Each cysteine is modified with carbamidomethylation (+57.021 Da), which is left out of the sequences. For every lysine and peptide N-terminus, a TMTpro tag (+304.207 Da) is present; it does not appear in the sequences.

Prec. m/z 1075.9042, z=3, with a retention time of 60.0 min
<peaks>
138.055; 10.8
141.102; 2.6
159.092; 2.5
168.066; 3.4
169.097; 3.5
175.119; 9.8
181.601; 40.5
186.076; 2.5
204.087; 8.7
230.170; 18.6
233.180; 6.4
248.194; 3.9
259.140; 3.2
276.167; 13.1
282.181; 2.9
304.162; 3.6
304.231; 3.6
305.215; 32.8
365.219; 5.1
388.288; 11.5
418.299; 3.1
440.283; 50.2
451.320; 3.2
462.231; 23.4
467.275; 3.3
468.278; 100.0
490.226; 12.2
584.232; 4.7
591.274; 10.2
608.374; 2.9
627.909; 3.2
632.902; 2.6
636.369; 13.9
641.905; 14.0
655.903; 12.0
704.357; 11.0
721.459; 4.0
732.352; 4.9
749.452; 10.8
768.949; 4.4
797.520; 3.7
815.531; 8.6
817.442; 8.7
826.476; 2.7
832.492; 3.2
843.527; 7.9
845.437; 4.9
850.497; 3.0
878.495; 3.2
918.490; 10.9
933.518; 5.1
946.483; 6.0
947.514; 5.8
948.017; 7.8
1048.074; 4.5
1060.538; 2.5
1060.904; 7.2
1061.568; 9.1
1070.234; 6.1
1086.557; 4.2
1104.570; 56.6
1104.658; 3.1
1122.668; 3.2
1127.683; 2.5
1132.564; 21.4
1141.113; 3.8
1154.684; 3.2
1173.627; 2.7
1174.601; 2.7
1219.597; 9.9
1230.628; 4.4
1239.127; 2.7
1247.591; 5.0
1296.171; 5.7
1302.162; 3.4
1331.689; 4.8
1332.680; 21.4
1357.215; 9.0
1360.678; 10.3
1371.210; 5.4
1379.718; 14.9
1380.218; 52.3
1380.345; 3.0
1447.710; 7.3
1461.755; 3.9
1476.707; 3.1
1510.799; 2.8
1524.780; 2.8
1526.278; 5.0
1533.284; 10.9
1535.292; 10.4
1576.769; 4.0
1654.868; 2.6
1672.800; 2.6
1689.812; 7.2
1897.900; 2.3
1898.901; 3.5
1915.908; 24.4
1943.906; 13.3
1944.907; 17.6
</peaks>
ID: YPALT[Formyl]KPENQDIDWTLLEGETR
ID confidence: 90%
Alternative assignments: none
Mods: formylation on T5 | Monoisotopic mass: 3224.6851 Da | Error: +1.8 ppm | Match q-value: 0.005 | Protein match: Plastin-3 (Pls3, Q99K51) | Protein positions: 377-398 | Protein's organism: Mus musculus | Measured neutral mass: 3224.691 Da | Order not fixed by the main ion series: P2-A3, P7-E8, N9-Q10, G19-E20
Marked peaks:
mz,ion
141.102,int PA-28
159.092,Imm-W
169.097,int PA
175.119,y1
259.140,y2-17
276.167,y2
282.181,int PAL
305.215,cleaved tag
440.283,a1
462.231,y4
468.278,b1
584.232,int PENQD
591.274,y5
608.374,a3
636.369,b3
655.903,b6^2+
704.357,y6
721.459,a4
749.452,b4
768.949,b8^2+
817.442,y7
843.527,int PALT[Formyl]K
850.497,a5
878.495,b5
918.490,y8
947.514,b11^2+
948.017,b11^2+ iso1
1061.568,b13^2+
1070.234,precursor-17^3+
1086.557,y9-18
1104.570,y9
1174.601,y17^2+
1219.597,y10
1239.127,y18^2+
1332.680,y11
1371.210,y21-17^2+
1379.718,y21^2+
1447.710,y12
1689.812,y14
1897.900,y16-18
1898.901,y16-18 iso1
1915.908,y16

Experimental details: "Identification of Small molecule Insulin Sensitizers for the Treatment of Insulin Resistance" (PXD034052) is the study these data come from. The origin of the sample is Mus musculus. Recorded for this sample: multiplex: pooled TMTpro-16plex channels of mixed experimental conditions. The protease here was trypsin. Fragmentation was carried out by HCD, with Orbitrap Eclipse as the instrument.